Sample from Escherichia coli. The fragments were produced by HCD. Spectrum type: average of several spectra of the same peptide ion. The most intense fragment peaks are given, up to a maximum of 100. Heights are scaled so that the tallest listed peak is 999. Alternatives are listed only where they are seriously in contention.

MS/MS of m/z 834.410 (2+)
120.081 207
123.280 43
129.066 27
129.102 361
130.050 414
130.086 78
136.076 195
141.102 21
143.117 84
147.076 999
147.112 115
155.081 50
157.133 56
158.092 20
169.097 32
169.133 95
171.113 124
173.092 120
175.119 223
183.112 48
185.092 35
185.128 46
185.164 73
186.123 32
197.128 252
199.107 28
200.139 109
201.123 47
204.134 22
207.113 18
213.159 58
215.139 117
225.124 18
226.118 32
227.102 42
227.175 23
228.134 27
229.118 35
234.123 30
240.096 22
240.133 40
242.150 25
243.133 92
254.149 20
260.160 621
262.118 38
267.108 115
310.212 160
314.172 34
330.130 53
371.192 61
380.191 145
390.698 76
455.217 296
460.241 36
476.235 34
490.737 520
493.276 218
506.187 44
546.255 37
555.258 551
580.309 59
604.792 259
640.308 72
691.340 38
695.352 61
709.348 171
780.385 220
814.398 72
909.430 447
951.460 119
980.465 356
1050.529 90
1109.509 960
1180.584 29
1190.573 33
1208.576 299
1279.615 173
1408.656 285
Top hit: HEIISEAEAEVAEIQ (0.99)
Chemical formula: C71H114N18O28
Calculated monoisotopic mass: 1666.8050 Da
Bond coverage: 13 of 14
Protein's organism: Escherichia coli
Order taken from the database: H1-E2
Ion assignments: 147.076 = y_1, 260.160 = y_2, 460.241 = y_4, 267.108 = b_2, 380.191 = b_3, 493.276 = b_4, 580.309 = b_5, 709.348 = b_6, 780.385 = b_7, 390.698 = b_7++, 909.430 = b_8, 455.217 = b_8++, 980.465 = b_9, 490.737 = b_9++, 1109.509 = b_10, 555.258 = b_10++, 1208.576 = b_11, 604.792 = b_11++, 1279.615 = b_12, 640.308 = b_12++, 1408.656 = b_13, 129.066 = y_1-H2O, 130.050 = y_1-NH3, 242.150 = y_2-H2O, 243.133 = y_2-NH3, 371.192 = y_3-H2O, 691.340 = b_6-H2O, 546.255 = b_10-H2O++, 1190.573 = b_11-H2O, 1180.584 = a_11, 143.117 = int VA-CO, 171.113 = int VA, 183.112 = int IS-H2O, 201.123 = int IS, 227.175 = int II, 229.118 = int EV, 314.172 = int AEI, 330.130 = int EAE